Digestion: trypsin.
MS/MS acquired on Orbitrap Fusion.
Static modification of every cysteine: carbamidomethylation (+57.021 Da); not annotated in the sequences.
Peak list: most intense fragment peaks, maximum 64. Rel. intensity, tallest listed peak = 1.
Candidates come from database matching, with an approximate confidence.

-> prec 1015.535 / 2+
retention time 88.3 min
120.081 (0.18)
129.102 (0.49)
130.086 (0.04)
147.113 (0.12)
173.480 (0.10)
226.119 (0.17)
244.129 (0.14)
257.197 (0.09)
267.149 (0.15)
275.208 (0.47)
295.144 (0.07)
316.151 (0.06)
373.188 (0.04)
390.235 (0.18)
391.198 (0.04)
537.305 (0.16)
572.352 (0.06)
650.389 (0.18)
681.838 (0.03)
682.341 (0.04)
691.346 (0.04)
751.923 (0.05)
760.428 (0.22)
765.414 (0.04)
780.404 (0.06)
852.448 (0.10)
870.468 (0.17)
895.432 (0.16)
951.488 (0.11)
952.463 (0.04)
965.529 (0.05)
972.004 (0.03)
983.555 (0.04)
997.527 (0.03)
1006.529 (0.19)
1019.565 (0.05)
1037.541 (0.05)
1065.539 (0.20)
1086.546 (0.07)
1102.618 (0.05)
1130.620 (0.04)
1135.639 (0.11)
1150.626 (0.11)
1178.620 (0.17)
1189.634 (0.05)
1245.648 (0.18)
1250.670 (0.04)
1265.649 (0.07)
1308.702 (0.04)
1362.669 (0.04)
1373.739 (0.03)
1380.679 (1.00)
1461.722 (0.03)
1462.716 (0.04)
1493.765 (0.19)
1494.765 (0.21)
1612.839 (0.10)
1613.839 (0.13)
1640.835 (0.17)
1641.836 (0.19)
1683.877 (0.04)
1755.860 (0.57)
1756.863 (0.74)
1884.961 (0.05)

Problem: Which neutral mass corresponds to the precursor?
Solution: The value is 2029.055 Da, the product of (m/z − 1.00728) and 2.

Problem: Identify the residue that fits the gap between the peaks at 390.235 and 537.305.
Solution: The gap is 147.070, which matches phenylalanine (F), residue mass 147.068.

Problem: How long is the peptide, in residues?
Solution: Its length is 17 residues.

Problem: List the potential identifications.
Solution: FFTDLRDGIISDIFDKK (prob. 99%)

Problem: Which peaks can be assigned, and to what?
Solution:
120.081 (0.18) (F immonium)
129.102 (0.49) (y1-H2O)
130.086 (0.04) (y1-NH3)
147.113 (0.12) (y1)
173.480 (0.10) (unassigned)
226.119 (0.17) (unassigned)
244.129 (0.14) (int DK)
257.197 (0.09) (y2-H2O)
267.149 (0.15) (a2)
275.208 (0.47) (y2)
295.144 (0.07) (b2)
316.151 (0.06) (int ISD)
373.188 (0.04) (unassigned)
390.235 (0.18) (y3)
391.198 (0.04) (int FDK)
537.305 (0.16) (y4)
572.352 (0.06) (unassigned)
650.389 (0.18) (y5)
681.838 (0.03) (b12-H2O 2+)
682.341 (0.04) (b12-H2O 2+ iso1)
691.346 (0.04) (unassigned)
751.923 (0.05) (unassigned)
760.428 (0.22) (y13 2+)
765.414 (0.04) (y6)
780.404 (0.06) (b6)
852.448 (0.10) (y7)
870.468 (0.17) (unassigned)
895.432 (0.16) (b7)
951.488 (0.11) (unassigned)
952.463 (0.04) (unassigned)
965.529 (0.05) (y8)
972.004 (0.03) (unassigned)
983.555 (0.04) (unassigned)
997.527 (0.03) (unassigned)
1006.529 (0.19) (prec-H2O 2+)
1019.565 (0.05) (unassigned)
1037.541 (0.05) (a9)
1065.539 (0.20) (b9)
1086.546 (0.07) (unassigned)
1102.618 (0.05) (unassigned)
1130.620 (0.04) (unassigned)
1135.639 (0.11) (y10)
1150.626 (0.11) (a10)
1178.620 (0.17) (b10)
1189.634 (0.05) (unassigned)
1245.648 (0.18) (unassigned)
1250.670 (0.04) (y11)
1265.649 (0.07) (b11)
1308.702 (0.04) (unassigned)
1362.669 (0.04) (b12-H2O)
1373.739 (0.03) (unassigned)
1380.679 (1.00) (b12)
1461.722 (0.03) (unassigned)
1462.716 (0.04) (unassigned)
1493.765 (0.19) (b13)
1494.765 (0.21) (b13 iso1)
1612.839 (0.10) (a14)
1613.839 (0.13) (a14 iso1)
1640.835 (0.17) (b14)
1641.836 (0.19) (b14 iso1)
1683.877 (0.04) (unassigned)
1755.860 (0.57) (b15)
1756.863 (0.74) (b15 iso1)
1884.961 (0.05) (unassigned)

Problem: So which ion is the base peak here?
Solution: m/z 1380.679: b12, the first 12 residues (FFTDLRDGIISD), charge 1+.